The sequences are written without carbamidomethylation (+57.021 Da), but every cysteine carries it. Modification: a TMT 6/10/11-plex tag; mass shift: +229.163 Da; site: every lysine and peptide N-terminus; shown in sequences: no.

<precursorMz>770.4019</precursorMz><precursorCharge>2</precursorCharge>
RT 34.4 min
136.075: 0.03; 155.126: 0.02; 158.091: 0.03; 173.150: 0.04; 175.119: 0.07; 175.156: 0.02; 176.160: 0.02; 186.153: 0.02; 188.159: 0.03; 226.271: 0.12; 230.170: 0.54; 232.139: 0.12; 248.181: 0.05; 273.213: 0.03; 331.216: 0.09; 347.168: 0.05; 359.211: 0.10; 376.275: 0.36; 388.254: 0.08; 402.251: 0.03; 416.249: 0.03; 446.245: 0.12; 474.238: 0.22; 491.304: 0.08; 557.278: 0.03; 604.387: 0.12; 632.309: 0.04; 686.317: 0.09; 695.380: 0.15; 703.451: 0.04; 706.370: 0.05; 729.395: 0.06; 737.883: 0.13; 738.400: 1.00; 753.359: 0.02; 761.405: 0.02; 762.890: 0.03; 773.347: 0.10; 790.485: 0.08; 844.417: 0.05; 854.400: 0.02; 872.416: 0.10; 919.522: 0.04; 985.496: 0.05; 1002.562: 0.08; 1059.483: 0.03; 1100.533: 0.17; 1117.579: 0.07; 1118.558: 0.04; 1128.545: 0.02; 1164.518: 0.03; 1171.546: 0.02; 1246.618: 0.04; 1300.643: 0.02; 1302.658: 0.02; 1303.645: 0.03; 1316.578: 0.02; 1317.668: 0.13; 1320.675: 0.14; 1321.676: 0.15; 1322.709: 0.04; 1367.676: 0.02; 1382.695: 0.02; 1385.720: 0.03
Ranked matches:
  EDM[Oxidation]ESVLDK | 99%
Modifications: oxidation on M3; Formula: C59[13C]8H112N12[15N]2O24S; Mass error: -0.7 ppm; Intensity explained: 61%; Cleavages seen: 8 of 8; From protein: Signal recognition particle receptor subunit alpha (SRPRA, P08240); Taxon: Homo sapiens; Order not shown by the fragments: none
What each peak is: cleaved tag 230.17, a(1) 331.22, b(1) 359.21, y(1) 376.28, a(2) 446.25, b(2) 474.24, y(2) 491.30, b(3)-CH4SO 557.28, y(3) 604.39, b(4)-CH4SO 686.32, y(4) 703.45, precursor-CH4SO²⁺ 738.40, precursor-H2O²⁺ 761.41, b(5)-CH4SO 773.35, y(5) 790.49, b(6)-CH4SO 872.42, y(6) 919.52, b(7)-CH4SO 985.50, y(7)-CH4SO 1002.56, b(8)-CH4SO 1100.53, b(8) 1164.52

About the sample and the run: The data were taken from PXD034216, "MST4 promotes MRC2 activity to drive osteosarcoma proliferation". Taxonomy: Homo sapiens. The sample: strain: SaOS-2; material: osteosarcoma cells; tmt mix: MST4 overexpression and empty vector control, three replicates each. Protein digestion was performed with trypsin. Measured on Orbitrap Fusion (HCD).